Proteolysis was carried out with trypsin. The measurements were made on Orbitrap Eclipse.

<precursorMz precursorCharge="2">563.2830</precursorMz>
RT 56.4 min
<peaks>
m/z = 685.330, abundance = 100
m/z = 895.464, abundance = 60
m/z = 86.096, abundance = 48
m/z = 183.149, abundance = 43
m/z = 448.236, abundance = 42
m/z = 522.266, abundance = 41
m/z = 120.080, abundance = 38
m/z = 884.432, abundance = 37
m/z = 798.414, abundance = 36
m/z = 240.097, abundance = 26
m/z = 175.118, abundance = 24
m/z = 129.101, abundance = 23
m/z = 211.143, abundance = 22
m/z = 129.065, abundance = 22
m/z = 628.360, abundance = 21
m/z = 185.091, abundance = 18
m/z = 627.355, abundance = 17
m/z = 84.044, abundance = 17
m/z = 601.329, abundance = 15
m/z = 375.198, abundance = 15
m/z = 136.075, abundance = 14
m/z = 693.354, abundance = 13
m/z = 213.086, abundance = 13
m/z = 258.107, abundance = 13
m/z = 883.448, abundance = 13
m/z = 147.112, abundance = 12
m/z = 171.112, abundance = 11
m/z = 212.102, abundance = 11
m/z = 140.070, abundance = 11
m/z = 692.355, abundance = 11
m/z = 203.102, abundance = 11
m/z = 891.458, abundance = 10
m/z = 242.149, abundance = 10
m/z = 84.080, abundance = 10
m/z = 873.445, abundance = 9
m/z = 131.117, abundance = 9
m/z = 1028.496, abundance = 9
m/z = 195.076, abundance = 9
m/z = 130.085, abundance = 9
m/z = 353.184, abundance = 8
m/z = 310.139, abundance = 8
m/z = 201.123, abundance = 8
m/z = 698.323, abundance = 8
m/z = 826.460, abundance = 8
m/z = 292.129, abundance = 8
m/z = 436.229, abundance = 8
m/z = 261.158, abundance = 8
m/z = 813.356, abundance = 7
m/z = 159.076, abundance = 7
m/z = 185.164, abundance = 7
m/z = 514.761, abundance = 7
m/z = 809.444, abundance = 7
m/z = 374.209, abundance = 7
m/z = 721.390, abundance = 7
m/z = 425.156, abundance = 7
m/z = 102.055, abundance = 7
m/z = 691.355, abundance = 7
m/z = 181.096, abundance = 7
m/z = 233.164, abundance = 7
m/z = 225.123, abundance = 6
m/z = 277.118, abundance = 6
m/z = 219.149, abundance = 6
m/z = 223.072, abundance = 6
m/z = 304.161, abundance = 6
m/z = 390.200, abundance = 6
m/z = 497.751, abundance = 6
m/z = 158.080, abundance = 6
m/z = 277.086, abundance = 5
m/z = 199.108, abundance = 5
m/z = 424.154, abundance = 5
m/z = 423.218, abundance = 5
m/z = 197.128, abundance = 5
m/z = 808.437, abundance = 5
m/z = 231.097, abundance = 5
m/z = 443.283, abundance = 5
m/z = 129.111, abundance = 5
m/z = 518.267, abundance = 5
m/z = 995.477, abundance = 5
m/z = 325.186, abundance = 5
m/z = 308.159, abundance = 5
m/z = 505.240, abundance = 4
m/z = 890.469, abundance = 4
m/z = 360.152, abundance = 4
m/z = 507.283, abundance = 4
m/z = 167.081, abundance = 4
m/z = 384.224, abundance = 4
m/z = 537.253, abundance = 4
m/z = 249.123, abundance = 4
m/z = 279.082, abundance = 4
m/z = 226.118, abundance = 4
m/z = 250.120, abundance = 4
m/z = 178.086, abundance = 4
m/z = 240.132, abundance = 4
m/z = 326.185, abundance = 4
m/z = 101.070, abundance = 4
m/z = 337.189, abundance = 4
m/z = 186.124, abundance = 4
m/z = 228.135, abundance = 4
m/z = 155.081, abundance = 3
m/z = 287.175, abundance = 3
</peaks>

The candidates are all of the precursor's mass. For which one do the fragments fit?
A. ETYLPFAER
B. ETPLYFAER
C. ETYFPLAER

Option B, ETPLYFAER. Ion types: b and y; matched: 7 for A, 9 for B and 6 for C.

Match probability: 0.99
Ion assignments: y(1) at 175.12 | y(2) at 304.16 | y(3) at 375.20 | y(4) at 522.27 | y(5) at 685.33 | y(6) at 798.41 | y(7) at 895.46 | y(7) 2+ at 448.24 | b(2) at 231.10 | y(4)-NH3 at 505.24 | b(2)-H2O at 213.09 | b(3)-H2O at 310.14 | a(1) at 102.06 | a(2) at 203.10 | internal PLY at 374.21 | E-H2O immonium at 84.04 | L/I immonium at 86.10 | F immonium at 120.08 | Y immonium at 136.08